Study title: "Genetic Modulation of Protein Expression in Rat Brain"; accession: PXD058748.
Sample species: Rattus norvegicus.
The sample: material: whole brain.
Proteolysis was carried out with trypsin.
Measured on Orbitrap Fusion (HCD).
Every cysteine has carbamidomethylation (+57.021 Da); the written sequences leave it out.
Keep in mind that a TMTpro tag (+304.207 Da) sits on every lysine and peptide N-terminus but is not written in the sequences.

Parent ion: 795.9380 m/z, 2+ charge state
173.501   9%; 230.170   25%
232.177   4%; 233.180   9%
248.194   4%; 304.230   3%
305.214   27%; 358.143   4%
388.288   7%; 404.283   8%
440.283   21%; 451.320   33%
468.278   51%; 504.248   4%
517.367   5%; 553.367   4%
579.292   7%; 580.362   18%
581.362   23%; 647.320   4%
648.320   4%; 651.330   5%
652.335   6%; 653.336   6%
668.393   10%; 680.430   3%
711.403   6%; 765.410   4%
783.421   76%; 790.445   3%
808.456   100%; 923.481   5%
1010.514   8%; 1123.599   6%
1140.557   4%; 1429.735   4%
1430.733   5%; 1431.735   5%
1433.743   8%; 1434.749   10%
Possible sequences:
  YLSDPMEK (confidence 0.99)
Precursor mass error: -0.4 ppm; Explained intensity: 73%; Bonds covered: 7 of 7; Protein match: Synaptoporin (Synpr, P22831); Taxon: Rattus norvegicus
Assignments: 305.21 intact tag | 358.14 internal PME | 440.28 a1+ | 451.32 y1+ | 468.28 b1+ | 553.37 a2+ | 580.36 y2+ | 581.36 b2+ | 668.39 b3+ | 711.40 y3+ | 765.41 b4-H2O+ | 783.42 b4+ | 790.45 y4-H2O+ | 808.46 y4+ | 923.48 y5+ | 1010.51 y6+ | 1123.60 y7+ | 1140.56 b7+